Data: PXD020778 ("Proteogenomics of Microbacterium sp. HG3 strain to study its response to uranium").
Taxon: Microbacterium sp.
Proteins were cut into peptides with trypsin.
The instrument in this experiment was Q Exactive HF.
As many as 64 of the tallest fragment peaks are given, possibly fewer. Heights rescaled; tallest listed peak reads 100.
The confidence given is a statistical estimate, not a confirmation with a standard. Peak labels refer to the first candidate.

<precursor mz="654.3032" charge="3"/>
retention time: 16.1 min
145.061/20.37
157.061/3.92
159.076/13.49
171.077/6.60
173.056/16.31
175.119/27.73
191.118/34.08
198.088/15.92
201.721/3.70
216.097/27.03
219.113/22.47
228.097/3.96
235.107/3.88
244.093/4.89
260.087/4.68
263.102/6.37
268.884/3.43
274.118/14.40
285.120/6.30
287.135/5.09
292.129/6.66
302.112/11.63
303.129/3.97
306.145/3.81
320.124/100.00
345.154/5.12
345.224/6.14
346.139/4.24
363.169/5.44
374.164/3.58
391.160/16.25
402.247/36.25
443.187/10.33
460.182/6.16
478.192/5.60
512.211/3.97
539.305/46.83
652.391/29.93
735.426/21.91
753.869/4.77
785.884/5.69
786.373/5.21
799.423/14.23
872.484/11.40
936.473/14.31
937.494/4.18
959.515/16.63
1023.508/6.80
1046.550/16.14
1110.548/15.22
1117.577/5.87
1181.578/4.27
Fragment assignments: y1 +R 175.119; y3 +GI 345.224; y4 +G 402.247; y5 +H 539.305; y6 +I 652.391; y7 +M[Oxidation] 799.423; y8 +H 936.473; y9 +S 1023.508; y10 +S 1110.548; y11 +A 1181.578; y16++ 785.884; b2 +GD 173.056; b3 +F 320.124; b4 +A 391.160; b5 +S 478.192; y7-CH4SO 735.426; y8-CH4SO 872.484; y9-CH4SO 959.515; y10-CH4SO 1046.550; y11-CH4SO 1117.577; y16-CH4SO++ 753.869; b3-H2O 302.112; b5-H2O 460.182; a2 145.061; a3 292.129; a4 363.169; int(AS) 159.076; int(FA-CO) 191.118; int(ASG-H2O) 198.088; int(ASG) 216.097; int(FA) 219.113; int(DF-CO) 235.107; int(DF) 263.102; int(ASGA) 287.135; int(SGAS) 303.129; int(FAS) 306.145
Best candidate: GDFASGASSASSHM[Oxidation]IHGGIR [99%]
Calculated monoisotopic mass: 1959.8857 Da | Matched intensity: 87% | Bond coverage: 14 of 19 | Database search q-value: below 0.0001 | Neutral mass: 1959.888 Da